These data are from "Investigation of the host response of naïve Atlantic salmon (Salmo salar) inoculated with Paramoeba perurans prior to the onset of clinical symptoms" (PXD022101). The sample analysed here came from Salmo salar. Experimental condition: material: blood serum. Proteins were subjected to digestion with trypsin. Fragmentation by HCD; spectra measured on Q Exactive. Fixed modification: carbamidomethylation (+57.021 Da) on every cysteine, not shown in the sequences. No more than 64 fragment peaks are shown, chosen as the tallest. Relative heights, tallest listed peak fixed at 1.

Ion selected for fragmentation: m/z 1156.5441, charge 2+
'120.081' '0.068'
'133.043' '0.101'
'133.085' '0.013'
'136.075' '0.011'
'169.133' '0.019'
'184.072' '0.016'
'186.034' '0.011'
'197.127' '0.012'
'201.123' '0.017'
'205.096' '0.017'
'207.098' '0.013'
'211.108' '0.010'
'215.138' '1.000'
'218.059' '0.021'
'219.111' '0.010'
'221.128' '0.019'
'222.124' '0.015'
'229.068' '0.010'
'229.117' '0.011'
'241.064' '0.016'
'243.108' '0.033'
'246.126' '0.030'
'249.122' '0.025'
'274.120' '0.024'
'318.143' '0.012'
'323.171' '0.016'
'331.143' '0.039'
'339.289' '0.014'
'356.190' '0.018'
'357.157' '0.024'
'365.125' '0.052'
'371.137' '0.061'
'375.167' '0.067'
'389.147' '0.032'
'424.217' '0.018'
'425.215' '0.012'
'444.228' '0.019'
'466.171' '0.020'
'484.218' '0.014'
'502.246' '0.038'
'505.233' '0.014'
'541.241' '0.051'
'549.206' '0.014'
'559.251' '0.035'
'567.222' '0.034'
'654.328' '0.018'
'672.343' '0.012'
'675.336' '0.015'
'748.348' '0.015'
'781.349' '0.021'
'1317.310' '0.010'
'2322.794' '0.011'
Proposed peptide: EVCLGIDEFINQITTFGCPV 0.90
Modifications: only the fixed ones
Error: -5.5 ppm
Backbone bonds with an ion: 6 of 19
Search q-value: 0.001
Observed mass: 2311.074 Da
Order taken from the database: E1-V2, L4-G5, I6-I13, T14-G17, P19-V20
Annotation: immonium F 120.081, immonium C(cam) 133.043, y2-H2O 197.127, a2 201.123, internal-FG 205.096, b2-H2O 211.108, y2 215.138, internal-GC 218.059, internal-TF-CO 221.128, b2 229.117, internal-NQ 243.108, internal-CL-CO 246.126, internal-TF 249.122, internal-CL 274.120, internal-CLG 331.143, internal-INQ 356.190, y3-H2O 357.157, internal-FGC 365.125, b3-H2O 371.137, y3 375.167, b3 389.147, internal-CLGI 444.228, internal-TFGC 466.171, b4-H2O 484.218, b5-H2O 541.241, b5 559.251, b6-H2O 654.328, y7 781.349